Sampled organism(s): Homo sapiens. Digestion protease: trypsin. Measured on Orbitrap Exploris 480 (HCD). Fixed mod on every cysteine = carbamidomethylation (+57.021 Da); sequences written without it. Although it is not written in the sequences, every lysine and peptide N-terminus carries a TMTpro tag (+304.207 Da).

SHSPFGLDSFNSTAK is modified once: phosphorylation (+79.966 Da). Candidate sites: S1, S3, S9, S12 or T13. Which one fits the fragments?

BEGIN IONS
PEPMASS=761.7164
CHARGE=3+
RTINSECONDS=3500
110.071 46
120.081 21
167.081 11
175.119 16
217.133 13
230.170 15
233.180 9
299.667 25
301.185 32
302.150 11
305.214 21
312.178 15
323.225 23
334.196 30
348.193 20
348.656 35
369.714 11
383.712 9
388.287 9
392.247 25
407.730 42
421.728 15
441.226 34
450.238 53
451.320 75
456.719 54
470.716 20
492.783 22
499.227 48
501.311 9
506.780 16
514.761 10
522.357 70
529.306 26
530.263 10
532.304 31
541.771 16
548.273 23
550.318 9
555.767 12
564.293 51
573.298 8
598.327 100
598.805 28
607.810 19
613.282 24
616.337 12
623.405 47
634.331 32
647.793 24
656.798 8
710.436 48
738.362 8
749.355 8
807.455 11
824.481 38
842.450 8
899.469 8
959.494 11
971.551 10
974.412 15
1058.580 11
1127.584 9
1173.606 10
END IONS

Localized to S3: SHS(ph)PFGLDSFNSTAK. b1 at 392.247 and b2 at 529.306 will fit S3 but will not fit S1. It is S3, and not S9, that fits b3^2 at 348.656, b6^2 at 499.227 and b8^2 at 613.282. The assignment to S3 agrees with b6^2 at 499.227, y4 at 710.436 and y5 at 824.481, while the assignment to S12 does not.

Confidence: very strong
Assigned peaks: 451.320: y1 +K | 522.357: y2 +A | 623.405: y3 +T | 710.436: y4 +S | 824.481: y5 +N | 971.551: y6 +F | 1058.580: y7 +S | 1173.606: y8 +D | 392.247: b1 +S | 529.306: b2 +H | 348.656: b3^2 +S(ph) | 470.716: b5^2 +PF | 499.227: b6^2 +G | 555.767: b7^2 +L | 613.282: b8^2 +D | 656.798: b9^2 +S | 807.455: y5-NH3 | 598.327: b3-H3PO4 | 299.667: b3-H3PO4^2 | 348.193: b4-H3PO4^2 | 842.450: b5-H3PO4 | 421.728: b5-H3PO4^2 | 899.469: b6-H3PO4 | 450.238: b6-H3PO4^2 | 506.780: b7-H3PO4^2 | 1127.584: b8-H3PO4 | 564.293: b8-H3PO4^2 | 607.810: b9-H3PO4^2 | 647.793: b9-H2O^2 | 738.362: b11-H3PO4^2 | 501.311: a2 | 302.150: PFG internal | 530.263: PFGLD internal | 110.071: H immonium | 120.081: F immonium | 305.214: tag ion